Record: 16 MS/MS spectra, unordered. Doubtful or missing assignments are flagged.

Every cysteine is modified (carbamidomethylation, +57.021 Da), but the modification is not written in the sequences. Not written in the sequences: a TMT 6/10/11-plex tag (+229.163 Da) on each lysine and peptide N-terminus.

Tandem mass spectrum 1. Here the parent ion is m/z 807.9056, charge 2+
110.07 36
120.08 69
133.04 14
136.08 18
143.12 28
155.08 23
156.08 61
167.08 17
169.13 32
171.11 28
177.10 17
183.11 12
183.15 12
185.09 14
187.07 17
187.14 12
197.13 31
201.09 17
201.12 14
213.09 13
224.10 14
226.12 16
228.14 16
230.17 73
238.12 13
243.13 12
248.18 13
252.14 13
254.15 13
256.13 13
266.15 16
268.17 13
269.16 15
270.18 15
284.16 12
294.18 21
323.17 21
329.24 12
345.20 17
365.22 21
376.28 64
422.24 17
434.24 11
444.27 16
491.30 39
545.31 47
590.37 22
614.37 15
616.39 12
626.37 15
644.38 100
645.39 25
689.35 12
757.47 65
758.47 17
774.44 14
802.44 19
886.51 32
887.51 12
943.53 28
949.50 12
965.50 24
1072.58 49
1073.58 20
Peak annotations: 376.28 = y1, 644.38 = b3, 757.47 = b4, 943.53 = b6, 1072.58 = b7, 626.37 = b3-H2O, 616.39 = a3, 758.47 = b4+i, 1073.58 = b7+i
Proposed sequence: EREIDAQ(+0.98)S(+79.97)K
Conf.: toss-up, 50%
Not ruled out: none in contention

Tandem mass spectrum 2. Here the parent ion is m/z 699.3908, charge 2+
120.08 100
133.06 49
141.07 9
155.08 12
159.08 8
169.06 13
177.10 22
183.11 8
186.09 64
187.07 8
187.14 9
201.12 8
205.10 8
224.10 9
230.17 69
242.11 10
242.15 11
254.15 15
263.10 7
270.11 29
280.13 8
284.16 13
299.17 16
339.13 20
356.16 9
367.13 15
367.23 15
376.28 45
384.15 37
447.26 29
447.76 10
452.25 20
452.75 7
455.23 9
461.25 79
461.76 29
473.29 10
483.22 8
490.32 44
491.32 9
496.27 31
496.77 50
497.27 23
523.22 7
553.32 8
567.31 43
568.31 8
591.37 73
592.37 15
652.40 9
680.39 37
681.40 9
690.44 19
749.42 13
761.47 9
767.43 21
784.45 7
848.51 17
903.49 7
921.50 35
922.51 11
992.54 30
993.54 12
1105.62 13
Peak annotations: no ion series assigned
Proposed sequence: not identified

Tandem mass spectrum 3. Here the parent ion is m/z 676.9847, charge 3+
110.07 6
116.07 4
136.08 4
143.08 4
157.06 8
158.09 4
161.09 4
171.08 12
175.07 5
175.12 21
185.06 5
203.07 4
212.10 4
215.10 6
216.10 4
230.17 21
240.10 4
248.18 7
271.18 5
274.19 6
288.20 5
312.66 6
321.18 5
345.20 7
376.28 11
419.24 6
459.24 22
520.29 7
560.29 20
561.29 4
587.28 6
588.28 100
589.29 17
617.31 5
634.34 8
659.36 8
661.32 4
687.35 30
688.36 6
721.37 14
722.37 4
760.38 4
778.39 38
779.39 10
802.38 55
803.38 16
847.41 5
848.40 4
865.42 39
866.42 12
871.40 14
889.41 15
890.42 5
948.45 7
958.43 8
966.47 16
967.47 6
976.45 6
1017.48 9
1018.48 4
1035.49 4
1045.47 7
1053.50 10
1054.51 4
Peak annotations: no ion series assigned
Proposed sequence: no peptide assigned

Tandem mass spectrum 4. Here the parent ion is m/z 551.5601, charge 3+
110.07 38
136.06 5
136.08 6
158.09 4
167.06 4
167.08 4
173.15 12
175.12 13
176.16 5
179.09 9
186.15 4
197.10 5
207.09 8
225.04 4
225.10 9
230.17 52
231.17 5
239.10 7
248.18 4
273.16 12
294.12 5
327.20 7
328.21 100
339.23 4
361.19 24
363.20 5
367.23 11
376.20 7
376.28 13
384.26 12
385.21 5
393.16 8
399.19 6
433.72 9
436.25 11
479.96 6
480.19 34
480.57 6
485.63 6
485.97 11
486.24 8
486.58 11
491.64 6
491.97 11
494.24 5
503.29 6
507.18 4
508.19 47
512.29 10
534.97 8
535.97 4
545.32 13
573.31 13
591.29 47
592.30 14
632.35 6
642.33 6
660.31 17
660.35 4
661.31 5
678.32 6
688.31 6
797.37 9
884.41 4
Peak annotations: 175.12 = y1, 363.20 = y3, 494.24 = y4, 591.29 = y5, 491.97 = y8^2, 328.21 = y8^3, 367.23 = b1, 158.09 = y1-NH3, 884.41 = y8-H3PO4, 436.25 = b2-H3PO4, 339.23 = a1, 573.31 = b3-H3PO4 or y5-H2O, 660.31 = b4-H3PO4 or y6-H3PO4, 797.37 = b5-H3PO4 or y7-H3PO4, 110.07 = immonium H, 592.30 = y5+i
Proposed sequence: HS(+79.97)HSHS(+79.97)PMSTR
Conf.: very likely, 90%
Not ruled out: none in contention
PTMs: phosphorylation on S2 and phosphorylation on S6
Protein's organism: Mus musculus

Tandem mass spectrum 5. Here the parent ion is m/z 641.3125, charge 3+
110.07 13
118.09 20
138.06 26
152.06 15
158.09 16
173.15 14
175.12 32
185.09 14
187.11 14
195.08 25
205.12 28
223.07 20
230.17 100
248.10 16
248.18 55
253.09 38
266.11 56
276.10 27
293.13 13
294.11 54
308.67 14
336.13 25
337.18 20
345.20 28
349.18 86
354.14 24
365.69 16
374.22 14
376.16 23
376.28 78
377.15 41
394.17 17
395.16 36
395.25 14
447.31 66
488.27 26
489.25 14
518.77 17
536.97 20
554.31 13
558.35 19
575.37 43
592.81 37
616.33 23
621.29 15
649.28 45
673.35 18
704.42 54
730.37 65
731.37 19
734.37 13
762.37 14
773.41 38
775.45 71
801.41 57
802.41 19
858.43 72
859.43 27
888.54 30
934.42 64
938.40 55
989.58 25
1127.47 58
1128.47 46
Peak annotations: 376.28 = y1, 447.31 = y2, 575.37 = y3, 394.17 = y5^2, 934.42 = y6, 730.37 = b3, 558.35 = y3-NH3, 731.37 = b3+i
Proposed sequence: QQ(+0.98)Y(+79.97)EEM(+15.99)VLQAK
Conf.: toss-up, 50%
Not ruled out: Q(+0.98)QY(+79.97)EEM(+15.99)VLQAK (long shot, 35%)
Protein's organism: Mus musculus

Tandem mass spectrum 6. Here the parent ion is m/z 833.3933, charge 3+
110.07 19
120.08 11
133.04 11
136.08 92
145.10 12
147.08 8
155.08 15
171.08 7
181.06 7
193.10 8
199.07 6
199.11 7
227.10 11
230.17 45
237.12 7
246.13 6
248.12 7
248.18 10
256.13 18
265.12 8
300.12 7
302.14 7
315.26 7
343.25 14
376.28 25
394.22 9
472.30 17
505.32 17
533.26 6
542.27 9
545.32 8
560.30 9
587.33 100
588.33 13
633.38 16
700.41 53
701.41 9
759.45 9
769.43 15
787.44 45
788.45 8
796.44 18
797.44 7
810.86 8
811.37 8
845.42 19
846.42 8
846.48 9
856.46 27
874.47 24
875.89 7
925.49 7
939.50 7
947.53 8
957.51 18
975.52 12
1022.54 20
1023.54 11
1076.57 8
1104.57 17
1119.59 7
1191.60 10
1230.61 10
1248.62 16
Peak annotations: 376.28 = y5^2, 1248.62 = y9, 856.46 = y12^2, 587.33 = b1, 700.41 = b2, 787.44 = b3, 394.22 = b3^2, 542.27 = b5^2, 874.47 = b10^2, 343.25 = y3-H3PO4, 633.38 = b7-H3PO4^2, 759.45 = a3, 120.08 = immonium F, 136.08 = immonium Y, 588.33 = b1+i, 701.41 = b2+i, 788.45 = b3+i
Proposed sequence: KISES(+79.97)S(+79.97)LRVQ(+0.98)FYVS(+79.97)R
Conf.: long shot, 20%
Not ruled out: KISES(+79.97)S(+79.97)LRVQFYVS(+79.97)R isolated at M+1 (long shot, 10%)

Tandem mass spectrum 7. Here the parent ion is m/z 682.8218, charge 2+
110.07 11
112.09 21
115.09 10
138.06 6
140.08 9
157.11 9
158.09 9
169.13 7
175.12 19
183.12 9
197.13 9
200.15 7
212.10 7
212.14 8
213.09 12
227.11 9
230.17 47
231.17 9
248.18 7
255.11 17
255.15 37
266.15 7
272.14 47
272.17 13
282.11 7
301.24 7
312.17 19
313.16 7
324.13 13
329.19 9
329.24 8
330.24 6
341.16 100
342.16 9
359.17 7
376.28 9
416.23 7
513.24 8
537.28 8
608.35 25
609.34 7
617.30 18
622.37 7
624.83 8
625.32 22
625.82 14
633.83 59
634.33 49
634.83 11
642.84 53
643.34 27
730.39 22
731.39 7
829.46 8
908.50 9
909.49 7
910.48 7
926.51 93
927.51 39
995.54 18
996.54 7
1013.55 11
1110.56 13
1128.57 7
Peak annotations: 175.12 = y1, 272.14 = y2, 625.32 = y5, 359.17 = b1, 926.51 = b6, 157.11 = y1-H2O, 158.09 = y1-NH3, 255.15 = y2-NH3, 341.16 = y3-H3PO4, 995.54 = b7-H3PO4, 908.50 = y8-H3PO4 or b6-H2O, 633.83 = parent-H3PO4^2, 110.07 = immonium H, 927.51 = b6+i, 996.54 = b7-H3PO4+i
Proposed sequence: EPHFEGS(+79.97)PR
Conf.: very likely, 90%
Not ruled out: none in contention
PTMs: phosphorylation on S7
Protein's organism: Mus musculus

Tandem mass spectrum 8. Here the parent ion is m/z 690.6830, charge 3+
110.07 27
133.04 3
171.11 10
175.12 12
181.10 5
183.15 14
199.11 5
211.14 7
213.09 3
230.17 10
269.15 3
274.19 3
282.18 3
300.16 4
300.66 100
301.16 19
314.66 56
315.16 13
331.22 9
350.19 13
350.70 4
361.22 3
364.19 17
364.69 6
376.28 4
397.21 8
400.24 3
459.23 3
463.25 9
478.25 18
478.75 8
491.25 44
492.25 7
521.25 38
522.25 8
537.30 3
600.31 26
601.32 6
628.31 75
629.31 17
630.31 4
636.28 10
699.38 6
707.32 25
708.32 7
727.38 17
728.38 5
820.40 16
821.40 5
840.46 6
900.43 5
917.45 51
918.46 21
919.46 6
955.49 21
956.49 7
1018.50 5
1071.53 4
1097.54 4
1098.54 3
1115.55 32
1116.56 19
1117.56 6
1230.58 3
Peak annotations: 175.12 = y1, 331.22 = y2, 955.49 = y7, 478.25 = y7^2, 491.25 = b2, 707.32 = b4, 820.40 = b5, 1115.55 = b7, 1097.54 = b7-H2O, 463.25 = a2, 492.25 = b2+i, 708.32 = b4+i, 956.49 = y7+i, 1098.54 = b7-H2O+i, 1116.56 = b7+i
Proposed sequence: NFSELQS(+79.97)ILDWPRR
Conf.: toss-up, 45%
Not ruled out: none in contention

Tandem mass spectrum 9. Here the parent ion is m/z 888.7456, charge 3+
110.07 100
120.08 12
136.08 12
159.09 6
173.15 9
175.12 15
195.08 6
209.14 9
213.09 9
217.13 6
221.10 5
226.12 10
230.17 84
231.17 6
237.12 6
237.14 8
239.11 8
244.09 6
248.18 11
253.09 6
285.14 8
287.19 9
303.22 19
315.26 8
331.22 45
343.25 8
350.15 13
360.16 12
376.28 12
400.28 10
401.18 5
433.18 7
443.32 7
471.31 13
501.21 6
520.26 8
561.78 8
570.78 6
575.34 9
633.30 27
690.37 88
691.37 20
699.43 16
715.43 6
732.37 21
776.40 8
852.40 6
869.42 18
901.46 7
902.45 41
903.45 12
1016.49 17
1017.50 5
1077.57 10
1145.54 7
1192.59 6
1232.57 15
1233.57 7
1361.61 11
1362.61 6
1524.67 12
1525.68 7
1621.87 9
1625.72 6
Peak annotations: no ion series assigned
Proposed sequence: unknown

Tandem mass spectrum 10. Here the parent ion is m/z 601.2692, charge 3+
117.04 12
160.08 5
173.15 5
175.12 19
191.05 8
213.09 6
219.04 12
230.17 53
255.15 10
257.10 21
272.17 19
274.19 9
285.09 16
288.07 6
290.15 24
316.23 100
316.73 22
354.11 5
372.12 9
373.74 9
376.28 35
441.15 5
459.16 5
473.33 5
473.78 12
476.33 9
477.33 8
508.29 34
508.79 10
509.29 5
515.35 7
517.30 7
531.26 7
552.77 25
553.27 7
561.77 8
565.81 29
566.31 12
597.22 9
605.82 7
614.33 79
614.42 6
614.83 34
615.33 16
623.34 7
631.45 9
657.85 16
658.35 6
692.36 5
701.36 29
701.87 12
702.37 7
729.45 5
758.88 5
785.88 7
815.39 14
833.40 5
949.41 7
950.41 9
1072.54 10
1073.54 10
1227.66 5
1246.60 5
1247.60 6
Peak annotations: no ion series assigned
Proposed sequence: no reliable match

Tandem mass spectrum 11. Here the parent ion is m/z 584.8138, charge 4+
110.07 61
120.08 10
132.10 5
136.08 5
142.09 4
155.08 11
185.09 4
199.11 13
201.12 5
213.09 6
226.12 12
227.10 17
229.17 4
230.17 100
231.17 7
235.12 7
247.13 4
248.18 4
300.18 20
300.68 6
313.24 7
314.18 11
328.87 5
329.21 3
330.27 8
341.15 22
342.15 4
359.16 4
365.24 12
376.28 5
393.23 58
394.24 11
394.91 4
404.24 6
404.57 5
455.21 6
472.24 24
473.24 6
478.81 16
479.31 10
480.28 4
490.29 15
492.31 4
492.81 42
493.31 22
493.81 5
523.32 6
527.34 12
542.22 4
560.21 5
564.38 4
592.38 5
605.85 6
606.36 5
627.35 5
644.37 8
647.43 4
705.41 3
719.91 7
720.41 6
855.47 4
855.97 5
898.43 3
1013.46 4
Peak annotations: no ion series assigned
Proposed sequence: unassigned

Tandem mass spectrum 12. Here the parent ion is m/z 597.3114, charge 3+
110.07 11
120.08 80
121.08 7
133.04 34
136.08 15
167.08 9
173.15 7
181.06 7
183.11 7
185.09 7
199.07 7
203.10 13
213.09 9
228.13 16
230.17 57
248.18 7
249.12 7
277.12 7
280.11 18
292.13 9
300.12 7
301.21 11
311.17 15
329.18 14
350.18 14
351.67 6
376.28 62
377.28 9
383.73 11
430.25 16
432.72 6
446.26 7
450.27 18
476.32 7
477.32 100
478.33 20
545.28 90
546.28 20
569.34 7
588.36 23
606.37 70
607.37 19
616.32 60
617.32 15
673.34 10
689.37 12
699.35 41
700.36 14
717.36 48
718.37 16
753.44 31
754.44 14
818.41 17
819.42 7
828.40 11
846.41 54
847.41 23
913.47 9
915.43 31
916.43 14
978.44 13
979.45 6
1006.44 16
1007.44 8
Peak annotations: no ion series assigned
Proposed sequence: none found

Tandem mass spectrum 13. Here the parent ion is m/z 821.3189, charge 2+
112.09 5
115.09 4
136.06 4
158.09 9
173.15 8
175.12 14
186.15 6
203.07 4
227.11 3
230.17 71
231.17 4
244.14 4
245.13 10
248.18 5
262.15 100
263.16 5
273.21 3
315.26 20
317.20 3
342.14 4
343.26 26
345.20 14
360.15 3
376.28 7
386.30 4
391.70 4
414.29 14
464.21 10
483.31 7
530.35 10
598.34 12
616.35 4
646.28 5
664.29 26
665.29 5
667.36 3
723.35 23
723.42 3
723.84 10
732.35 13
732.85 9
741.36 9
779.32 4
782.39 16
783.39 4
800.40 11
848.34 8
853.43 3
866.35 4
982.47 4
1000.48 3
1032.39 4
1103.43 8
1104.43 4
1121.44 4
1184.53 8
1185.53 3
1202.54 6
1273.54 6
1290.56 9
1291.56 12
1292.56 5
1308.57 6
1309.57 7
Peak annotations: 175.12 = y1, 262.15 = y2, 464.21 = y4, 664.29 = y6, 779.32 = y7, 343.26 = b1, 414.29 = b2, 158.09 = y1-NH3, 244.14 = y2-H2O, 245.13 = y2-NH3, 360.15 = y3-NH3, 646.28 = y6-H2O, 848.34 = y8-H3PO4, 483.31 = b3-H3PO4, 598.34 = b4-H3PO4, 1032.39 = b7-NH3, 315.26 = a1, 386.30 = a2, 665.29 = y6+i
Proposed sequence: LAS(+79.97)DS(+79.97)DAESDSR
Conf.: very likely, 85%
Not ruled out: LAS(+79.97)DSDAES(+79.97)DSR (long shot, 10%)
PTMs: phosphorylation on S3 and phosphorylation on S5
Protein's organism: Mus musculus

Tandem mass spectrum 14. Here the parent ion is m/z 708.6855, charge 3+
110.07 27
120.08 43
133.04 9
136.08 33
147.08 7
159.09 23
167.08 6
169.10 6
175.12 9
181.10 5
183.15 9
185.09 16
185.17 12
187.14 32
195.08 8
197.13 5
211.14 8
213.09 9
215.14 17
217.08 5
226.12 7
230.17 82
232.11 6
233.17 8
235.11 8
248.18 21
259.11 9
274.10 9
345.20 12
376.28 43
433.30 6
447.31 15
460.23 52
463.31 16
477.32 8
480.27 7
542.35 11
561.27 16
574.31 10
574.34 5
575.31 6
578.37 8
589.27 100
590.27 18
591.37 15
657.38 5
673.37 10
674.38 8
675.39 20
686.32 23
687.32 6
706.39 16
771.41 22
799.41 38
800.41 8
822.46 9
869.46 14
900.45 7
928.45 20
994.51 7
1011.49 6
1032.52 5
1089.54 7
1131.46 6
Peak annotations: 175.12 = y1, 460.23 = y3, 542.35 = y8^2, 480.27 = y11^3, 345.20 = b1, 230.17 = b2^2, 686.32 = b4, 799.41 = b5, 928.45 = b6, 771.41 = a5, 900.45 = a6, 687.32 = b4+i, 800.41 = b5+i
Proposed sequence: N(+0.98)NNLLEIEVS(+79.97)DLRER
Conf.: likely, 70%
Not ruled out: N(+0.98)NNLLEIEVS(+79.97)LDRER (long shot, 5%)

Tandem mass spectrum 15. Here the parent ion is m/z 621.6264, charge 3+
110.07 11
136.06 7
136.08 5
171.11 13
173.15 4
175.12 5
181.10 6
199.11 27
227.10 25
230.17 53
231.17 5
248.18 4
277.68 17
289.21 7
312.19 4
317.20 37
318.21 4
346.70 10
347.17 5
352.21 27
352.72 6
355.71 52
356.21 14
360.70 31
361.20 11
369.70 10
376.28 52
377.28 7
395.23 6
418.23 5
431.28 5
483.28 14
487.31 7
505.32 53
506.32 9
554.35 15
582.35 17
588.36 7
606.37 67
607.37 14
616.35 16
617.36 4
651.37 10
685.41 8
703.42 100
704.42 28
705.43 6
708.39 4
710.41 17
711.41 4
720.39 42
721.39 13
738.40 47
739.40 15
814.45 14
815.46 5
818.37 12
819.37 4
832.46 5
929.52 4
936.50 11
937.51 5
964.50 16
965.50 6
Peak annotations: no ion series assigned
Proposed sequence: no reliable match

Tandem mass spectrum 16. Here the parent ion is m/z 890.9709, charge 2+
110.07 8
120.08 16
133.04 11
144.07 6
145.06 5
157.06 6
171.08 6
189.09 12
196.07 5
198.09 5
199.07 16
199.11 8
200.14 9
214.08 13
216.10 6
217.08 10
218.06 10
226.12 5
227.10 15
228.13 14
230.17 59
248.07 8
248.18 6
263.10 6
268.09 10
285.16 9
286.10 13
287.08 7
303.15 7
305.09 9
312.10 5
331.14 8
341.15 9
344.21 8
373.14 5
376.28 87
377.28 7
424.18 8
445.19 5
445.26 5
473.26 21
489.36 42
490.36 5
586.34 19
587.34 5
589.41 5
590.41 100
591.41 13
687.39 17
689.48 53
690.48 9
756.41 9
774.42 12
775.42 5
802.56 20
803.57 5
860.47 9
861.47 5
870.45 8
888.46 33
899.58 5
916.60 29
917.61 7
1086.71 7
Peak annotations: 376.28 = y1, 590.41 = b3, 689.48 = b4, 802.56 = b5, 445.19 = y2-H3PO4, 899.58 = b6-H2O, 120.08 = immonium F, 377.28 = y1+i, 591.41 = b3+i, 690.48 = b4+i, 803.57 = b5+i
Proposed sequence: GFRVLDAYSS(+79.97)K
Conf.: likely, 70%
Not ruled out: GFRVLDAYS(+79.97)SK (long shot, 20%)
Protein's organism: Mus musculus

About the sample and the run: The sample under study is from Mus musculus. Fragments were measured at unit resolution, so match them within 0.5 m/z.